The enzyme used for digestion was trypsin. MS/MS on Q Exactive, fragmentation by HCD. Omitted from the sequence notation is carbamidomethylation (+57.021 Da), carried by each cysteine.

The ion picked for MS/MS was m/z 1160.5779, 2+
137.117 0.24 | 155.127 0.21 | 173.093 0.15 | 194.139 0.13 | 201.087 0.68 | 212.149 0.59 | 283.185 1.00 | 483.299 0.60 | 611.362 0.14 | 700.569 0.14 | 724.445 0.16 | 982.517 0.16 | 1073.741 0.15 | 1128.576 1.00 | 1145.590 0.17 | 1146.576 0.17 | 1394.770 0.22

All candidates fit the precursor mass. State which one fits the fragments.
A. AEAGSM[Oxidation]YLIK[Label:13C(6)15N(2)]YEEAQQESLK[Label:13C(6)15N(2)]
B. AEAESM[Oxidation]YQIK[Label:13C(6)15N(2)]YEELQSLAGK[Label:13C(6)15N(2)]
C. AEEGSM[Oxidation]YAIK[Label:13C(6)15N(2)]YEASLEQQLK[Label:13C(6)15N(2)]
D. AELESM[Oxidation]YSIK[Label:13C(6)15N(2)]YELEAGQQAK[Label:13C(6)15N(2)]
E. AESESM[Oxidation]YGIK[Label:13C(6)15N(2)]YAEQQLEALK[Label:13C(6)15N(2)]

B fits best. Matched b and y fragment ions: 2 for A, 10 for B, 2 for C, 2 for D and 2 for E.

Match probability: 0.99
Assignments: {"155.127": "y1 +K[Label:13C(6)15N(2)]", "212.149": "y2 +G", "283.185": "y3 +A", "483.299": "y5 +SL", "611.362": "y6 +Q", "724.445": "y7 +L", "982.517": "y9 +EE", "1145.590": "y10 +Y", "1394.770": "y12 +IK[Label:13C(6)15N(2)]", "201.087": "b2 +AE", "137.117": "y1-H2O", "194.139": "y2-H2O", "1128.576": "y10-NH3", "173.093": "a2"}